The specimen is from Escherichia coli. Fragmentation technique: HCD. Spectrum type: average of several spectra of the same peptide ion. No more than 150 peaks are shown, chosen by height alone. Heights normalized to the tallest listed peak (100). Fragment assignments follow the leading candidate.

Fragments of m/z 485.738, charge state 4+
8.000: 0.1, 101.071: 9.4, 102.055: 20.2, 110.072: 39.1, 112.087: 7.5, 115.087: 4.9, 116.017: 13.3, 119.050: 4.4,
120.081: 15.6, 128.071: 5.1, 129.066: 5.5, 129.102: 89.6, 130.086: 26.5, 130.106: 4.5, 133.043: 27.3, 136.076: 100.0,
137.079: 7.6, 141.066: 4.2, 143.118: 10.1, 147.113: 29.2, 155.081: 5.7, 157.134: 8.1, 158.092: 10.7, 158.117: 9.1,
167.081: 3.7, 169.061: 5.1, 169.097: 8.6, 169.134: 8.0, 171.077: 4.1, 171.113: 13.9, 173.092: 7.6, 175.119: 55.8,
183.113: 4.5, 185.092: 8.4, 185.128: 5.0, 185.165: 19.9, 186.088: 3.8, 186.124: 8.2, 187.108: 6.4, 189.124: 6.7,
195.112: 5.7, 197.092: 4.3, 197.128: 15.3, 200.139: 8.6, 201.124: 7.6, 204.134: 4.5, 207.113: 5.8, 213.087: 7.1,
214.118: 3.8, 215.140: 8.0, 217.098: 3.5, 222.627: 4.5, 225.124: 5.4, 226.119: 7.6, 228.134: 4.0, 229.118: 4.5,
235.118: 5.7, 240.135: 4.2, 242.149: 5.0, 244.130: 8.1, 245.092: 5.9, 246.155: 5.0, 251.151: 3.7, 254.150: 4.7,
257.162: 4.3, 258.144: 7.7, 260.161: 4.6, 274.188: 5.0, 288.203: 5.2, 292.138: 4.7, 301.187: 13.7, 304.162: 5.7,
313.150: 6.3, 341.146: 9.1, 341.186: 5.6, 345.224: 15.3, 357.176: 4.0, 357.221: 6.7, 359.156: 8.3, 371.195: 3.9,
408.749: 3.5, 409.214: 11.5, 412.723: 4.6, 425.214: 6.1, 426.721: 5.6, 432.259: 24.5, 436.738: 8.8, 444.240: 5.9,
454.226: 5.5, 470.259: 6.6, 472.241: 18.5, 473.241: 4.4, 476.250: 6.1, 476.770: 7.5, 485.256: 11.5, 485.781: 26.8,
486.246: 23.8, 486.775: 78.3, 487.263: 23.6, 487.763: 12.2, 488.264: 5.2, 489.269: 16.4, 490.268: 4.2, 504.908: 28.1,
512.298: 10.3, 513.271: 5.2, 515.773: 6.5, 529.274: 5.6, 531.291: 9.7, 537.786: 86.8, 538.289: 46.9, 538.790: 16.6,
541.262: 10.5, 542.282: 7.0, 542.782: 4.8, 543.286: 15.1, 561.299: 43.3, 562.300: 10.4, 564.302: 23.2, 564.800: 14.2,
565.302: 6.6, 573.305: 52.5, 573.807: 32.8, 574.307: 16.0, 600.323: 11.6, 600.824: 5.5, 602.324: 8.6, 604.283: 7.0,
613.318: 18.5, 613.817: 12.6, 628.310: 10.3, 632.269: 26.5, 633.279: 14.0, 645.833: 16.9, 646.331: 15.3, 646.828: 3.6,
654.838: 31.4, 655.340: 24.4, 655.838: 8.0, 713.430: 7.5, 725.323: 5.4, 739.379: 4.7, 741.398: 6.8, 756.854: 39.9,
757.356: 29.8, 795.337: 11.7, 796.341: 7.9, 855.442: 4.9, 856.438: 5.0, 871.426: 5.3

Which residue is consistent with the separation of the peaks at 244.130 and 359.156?
It works out to 115.026, which fits aspartate (D) (residue mass 115.027).

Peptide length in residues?
The peptide has 16 residues.

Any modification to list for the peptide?
Yes, the peptide carries carbamidomethylation on C5.

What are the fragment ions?
immonium Q at 101.071, immonium E at 102.055, immonium R-NH3 at 112.087, immonium C(cam) at 133.043, immonium Y at 136.076, immonium Y isotope at 137.079, y1-NH3 at 158.092, b3-H2O^2+ at 171.077, y1 at 175.119, b2-H2O at 226.119, b2 at 244.130, y2-NH3 at 257.162, y2 at 274.188, b3-H2O at 341.146, y3 at 345.224, b3 at 359.156, y7^2+ at 436.738, a4 at 444.240, b4-H2O at 454.226, b4 at 472.241, internal TTNR at 473.241, y9-NH3^2+ at 529.274, y9^2+ at 537.786, y9^2+ isotope at 538.289, y9^2+ 2nd isotope at 538.790, y10-H2O^2+ at 564.302, y10-H2O^2+ isotope at 564.800, y10-H2O^2+ 2nd isotope at 565.302, y10^2+ at 573.305, y10^2+ isotope at 573.807, y10^2+ 2nd isotope at 574.307, y5 at 602.324, a5 at 604.283, b5 at 632.269, b5 isotope at 633.279, y11-H2O^2+ at 645.833, y11-H2O^2+ isotope at 646.331, y11-H2O^2+ 2nd isotope at 646.828, y11^2+ at 654.838, y11^2+ isotope at 655.340, y11^2+ 2nd isotope at 655.838, b12-NH3^2+ at 725.323, y6-NH3 at 741.398, b6 at 795.337, b6 isotope at 796.341, y7-NH3 at 855.442, y7-NH3 isotope at 856.438

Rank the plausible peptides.
KDDIC(+57.02)YATTNRQEAVR
Match confidence: high